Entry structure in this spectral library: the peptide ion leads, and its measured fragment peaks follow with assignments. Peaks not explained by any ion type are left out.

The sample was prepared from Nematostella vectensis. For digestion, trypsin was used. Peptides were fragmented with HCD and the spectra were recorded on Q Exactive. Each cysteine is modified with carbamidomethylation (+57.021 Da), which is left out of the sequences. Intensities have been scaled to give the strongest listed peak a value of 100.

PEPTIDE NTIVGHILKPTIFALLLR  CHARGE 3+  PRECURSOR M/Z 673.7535
171.113(6) [int. PT-CO]
175.119(16) [y(1)]
181.097(9) [int. PT-H2O]
187.144(9) [int. TI-CO]
188.103(34) [a(2)]
195.087(20) [int. GH]
198.087(26) [b(2)-H2O]
199.107(12) [int. PT]
215.139(5) [int. TI]
216.098(52) [b(2)]
223.155(6) [int. HI-CO]
242.187(4) [int. LK]
251.150(9) [int. HI]
288.202(6) [y(2)]
294.155(20) [int. VGH]
301.187(6) [a(3)]
308.171(33) [int. GHI]
311.171(29) [b(3)-H2O]
329.182(21) [b(3)]
401.286(9) [y(3)]
407.240(26) [int. IVGH]
421.254(14) [int. GHIL]
492.329(7) [int. HILK]
514.372(18) [y(4)]
522.336(19) [y(9)^2+]
585.407(34) [y(5)]
622.329(12) [b(6)]
668.080(9) [p-NH3^3+]
732.476(59) [y(6)]
735.413(13) [b(7)]
767.995(10) [y(13)^2+]
796.502(25) [y(14)^2+]
831.470(4) [b(8)-NH3]
845.560(27) [y(7)]
846.039(33) [y(15)^2+]
846.546(40) [y(15)^2+ 13C]
848.496(11) [b(8)]
902.579(26) [y(16)^2+]
946.610(17) [y(8)]
976.590(7) [b(9)]
1043.659(100) [y(9)]
1171.755(17) [y(10)]
1284.833(23) [y(11)]
1397.924(9) [y(12)]
Confidence in the match: 99%

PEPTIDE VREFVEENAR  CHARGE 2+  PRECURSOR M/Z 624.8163
112.087(22) [immonium R-NH3]
158.093(25) [y(1)-NH3]
175.119(100) [y(1)]
239.150(68) [b(2)-NH3]
256.177(30) [b(2)]
360.199(31) [y(3)]
368.193(23) [b(3)-NH3]
489.240(35) [y(4)]
615.819(31) [p-H2O^2+]
618.288(62) [y(5)]
717.347(28) [y(6)]
760.405(40) [b(6)]
847.400(30) [y(7)-NH3]
864.422(68) [y(7)]
889.447(23) [b(7)]
993.458(49) [y(8)]
1003.473(23) [b(8)]
Confidence in the match: 90%

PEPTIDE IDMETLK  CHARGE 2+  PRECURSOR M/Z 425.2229
74.061(1) [immonium T]
84.081(2) [immonium K-NH3]
86.097(100) [immonium L/I]
104.053(6) [immonium M]
129.102(4) [y(1)-H2O]
130.087(2) [y(1)-NH3]
147.113(5) [y(1)]
187.145(4) [int. TL-CO]
201.123(7) [a(2)]
215.139(1) [int. TL]
219.080(4) [int. DM-CO]
229.118(5) [b(2)]
247.075(2) [int. DM]
260.198(4) [y(2)]
261.091(2) [int. ME]
361.245(4) [y(3)]
362.140(2) [int. MET]
376.120(1) [int. DME]
477.167(2) [int. DMET]
490.288(3) [y(4)]
621.329(6) [y(5)]
736.352(10) [y(6)]
Confidence in the match: 99%